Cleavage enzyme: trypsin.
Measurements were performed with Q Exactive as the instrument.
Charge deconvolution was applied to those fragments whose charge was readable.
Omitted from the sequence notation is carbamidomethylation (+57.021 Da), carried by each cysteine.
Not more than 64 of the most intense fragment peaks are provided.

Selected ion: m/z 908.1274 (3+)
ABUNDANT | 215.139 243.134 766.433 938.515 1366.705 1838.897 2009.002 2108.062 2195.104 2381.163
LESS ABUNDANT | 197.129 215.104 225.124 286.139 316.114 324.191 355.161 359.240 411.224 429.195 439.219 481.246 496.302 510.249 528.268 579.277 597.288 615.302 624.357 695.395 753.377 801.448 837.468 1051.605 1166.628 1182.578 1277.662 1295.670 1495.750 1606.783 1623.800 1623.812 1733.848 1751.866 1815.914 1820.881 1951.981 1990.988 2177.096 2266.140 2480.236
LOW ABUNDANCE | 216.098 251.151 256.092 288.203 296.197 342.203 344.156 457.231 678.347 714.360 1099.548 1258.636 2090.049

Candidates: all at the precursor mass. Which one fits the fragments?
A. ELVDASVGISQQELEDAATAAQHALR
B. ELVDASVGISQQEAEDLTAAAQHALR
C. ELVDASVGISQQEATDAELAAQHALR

B = ELVDASVGISQQEAEDLTAAAQHALR.

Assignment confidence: very high
Ion assignments:
| m/z | ion |
|---|---|
| 215.104 | int. VD |
| 215.139 | a2 |
| 216.098 | int. SQ |
| 225.124 | b2-H2O |
| 243.134 | b2 |
| 286.139 | int. VDA |
| 288.203 | y2 |
| 316.114 | int. AED |
| 324.191 | b3-H2O |
| 342.203 | b3 |
| 344.156 | int. SQQ |
| 359.240 | y3 |
| 429.195 | int. AEDL |
| 439.219 | b4-H2O |
| 457.231 | b4 |
| 496.302 | y4 |
| 528.268 | b5 |
| 597.288 | b6-H2O |
| 615.302 | b6 |
| 624.357 | y5 |
| 695.395 | y6 |
| 714.360 | b7 |
| 753.377 | b8-H2O |
| 766.433 | y7 |
| 837.468 | y8 |
| 938.515 | y9 |
| 1051.605 | y10 |
| 1166.628 | y11 |
| 1182.578 | b23++ |
| 1277.662 | y12-H2O |
| 1295.670 | y12 |
| 1366.705 | y13 |
| 1495.750 | y14 |
| 1606.783 | y15-NH3 |
| 1623.812 | y15 |
| 1733.848 | y16-H2O |
| 1751.866 | y16 |
| 1820.881 | y17-H2O |
| 1838.897 | y17 |
| 1951.981 | y18 |
| 1990.988 | y19-H2O |
| 2009.002 | y19 |
| 2090.049 | y20-H2O |
| 2108.062 | y20 |
| 2177.096 | y21-H2O |
| 2195.104 | y21 |
| 2266.140 | y22 |
| 2381.163 | y23 |
| 2480.236 | y24 |